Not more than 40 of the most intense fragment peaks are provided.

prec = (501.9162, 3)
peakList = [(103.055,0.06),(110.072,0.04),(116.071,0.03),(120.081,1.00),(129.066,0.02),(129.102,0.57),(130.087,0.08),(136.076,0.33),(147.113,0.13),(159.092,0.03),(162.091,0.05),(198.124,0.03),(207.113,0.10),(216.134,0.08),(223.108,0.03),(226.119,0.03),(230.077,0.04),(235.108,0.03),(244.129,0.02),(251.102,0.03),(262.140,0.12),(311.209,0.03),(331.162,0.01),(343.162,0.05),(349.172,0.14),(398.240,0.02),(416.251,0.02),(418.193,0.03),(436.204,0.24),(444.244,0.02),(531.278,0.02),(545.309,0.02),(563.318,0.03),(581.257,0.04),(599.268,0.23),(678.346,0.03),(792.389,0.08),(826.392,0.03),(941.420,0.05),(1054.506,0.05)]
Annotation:
mz,ion
147.113,y1 +K
262.140,y2 +D
349.172,y3 +S
436.204,y4 +S
599.268,y5 +Y
826.392,y7 +NI
941.420,y8 +D
1054.506,y9 +L
235.108,b2 +FS
563.318,b5 +SKL
678.346,b6 +D
792.389,b7 +N
129.102,y1-H2O
130.087,y1-NH3
244.129,y2-H2O
331.162,y3-H2O
418.193,y4-H2O
581.257,y5-H2O
545.309,b5-H2O
207.113,a2
198.124,internal SK-H2O
216.134,internal SK
223.108,internal YS-CO
230.077,internal DN
251.102,internal YS
343.162,internal LDN
416.251,internal SSKL
444.244,internal SKLD
120.081,immonium F
136.076,immonium Y
Top hit: FSSKLDNIYSSDK
Est. probability: 99%
Mods: none; Precursor error: +1.0 ppm; Matched intensity: 92%; Bonds covered: 10 of 12; Protein's organism: Homo sapiens; Measured neutral mass: 1502.727 Da; Stretches of unproven order: F1-S2, S3-K4

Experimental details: Source organism: Homo sapiens. Sample details: strain: EBV-transformed B-lymphoblastoid cell line; material: cells; medium: RPMI with 10% fetal calf serum; extract: HLA-DQ bound peptides, anti-DQ affinity purification and acid elution; method: nano-LC C18, Q Exactive data-dependent acquisition, positive mode. The method of fragmentation was HCD.